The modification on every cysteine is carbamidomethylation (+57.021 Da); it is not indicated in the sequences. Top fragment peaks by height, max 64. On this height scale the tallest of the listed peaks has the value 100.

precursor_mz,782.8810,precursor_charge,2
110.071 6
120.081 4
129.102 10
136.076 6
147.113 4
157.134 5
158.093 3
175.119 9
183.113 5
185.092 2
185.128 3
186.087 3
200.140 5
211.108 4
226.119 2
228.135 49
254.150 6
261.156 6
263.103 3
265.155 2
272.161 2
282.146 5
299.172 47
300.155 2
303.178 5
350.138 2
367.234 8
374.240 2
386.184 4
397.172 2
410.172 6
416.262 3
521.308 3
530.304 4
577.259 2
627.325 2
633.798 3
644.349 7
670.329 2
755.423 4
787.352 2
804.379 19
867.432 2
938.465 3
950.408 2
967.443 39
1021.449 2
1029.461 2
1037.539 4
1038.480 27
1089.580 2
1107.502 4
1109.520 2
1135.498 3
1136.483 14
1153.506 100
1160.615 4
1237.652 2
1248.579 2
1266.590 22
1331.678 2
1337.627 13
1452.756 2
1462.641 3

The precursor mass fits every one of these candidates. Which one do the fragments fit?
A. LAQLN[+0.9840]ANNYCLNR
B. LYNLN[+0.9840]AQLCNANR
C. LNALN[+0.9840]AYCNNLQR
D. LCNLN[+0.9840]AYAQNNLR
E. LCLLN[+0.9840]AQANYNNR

C, sequence LNALN[+0.9840]AYCNNLQR. b and y ions with a match: 2 for A, 1 for B, 15 for C, 2 for D and 2 for E.

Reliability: confident
Peak labels: y9 at 1153.506; b2 at 228.135; b3 at 299.172; y7 at 967.443; y8 at 1038.480; y10 at 1266.590; y6 at 804.379; y9-NH3 at 1136.483; y11 at 1337.627; y1 at 175.119; y5 at 644.349; immonium Y at 136.076; internal AL-CO at 157.134; a2 at 200.140; y2 at 303.178; b3-NH3 at 282.146; y4 at 530.304; b2-NH3 at 211.108; y3 at 416.262; internal NA at 186.087; internal AL at 185.128; y1-NH3 at 158.093; y10²⁺ at 633.798; y6-NH3 at 787.352; internal N[+0.9840]AY at 350.138; y7-NH3 at 950.408; y9²⁺ at 577.259; y8-NH3 at 1021.449; internal ALN[+0.9840] at 300.155; y5-NH3 at 627.325